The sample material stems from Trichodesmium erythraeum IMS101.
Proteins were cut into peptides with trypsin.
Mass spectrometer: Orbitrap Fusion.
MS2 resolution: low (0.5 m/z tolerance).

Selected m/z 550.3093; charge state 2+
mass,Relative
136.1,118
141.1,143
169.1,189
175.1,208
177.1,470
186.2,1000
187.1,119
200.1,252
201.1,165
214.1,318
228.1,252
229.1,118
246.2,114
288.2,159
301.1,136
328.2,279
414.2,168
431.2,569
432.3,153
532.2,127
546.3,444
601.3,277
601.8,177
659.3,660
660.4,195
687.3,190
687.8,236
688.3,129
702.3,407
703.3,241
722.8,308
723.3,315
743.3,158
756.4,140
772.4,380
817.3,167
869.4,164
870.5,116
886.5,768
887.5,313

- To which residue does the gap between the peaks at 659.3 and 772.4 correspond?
  The observed gap, 113.1, agrees with the residue mass of leucine or isoleucine (L/I), 113.1.

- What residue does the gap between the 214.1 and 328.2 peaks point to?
  That is a gap of 114.1, so it matches asparagine (N) (residue mass 114.0).

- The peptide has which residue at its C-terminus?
  Lysine, i.e. K.

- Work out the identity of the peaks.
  [(246.2, "y2 +VK"), (431.2, "y4 +GQ"), (546.3, "y5 +D"), (659.3, "y6 +I"), (772.4, "y7 +I"), (886.5, "y8 +N"), (214.1, "b2 +NV"), (328.2, "b3 +N"), (228.1, "y2-H2O"), (414.2, "y4-NH3"), (186.2, "a2"), (432.3, "y4 isotope"), (660.4, "y6 isotope"), (887.5, "y8 isotope")]

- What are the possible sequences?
    NVNIIDGQVK - almost certain, 99%

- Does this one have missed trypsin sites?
  No, none.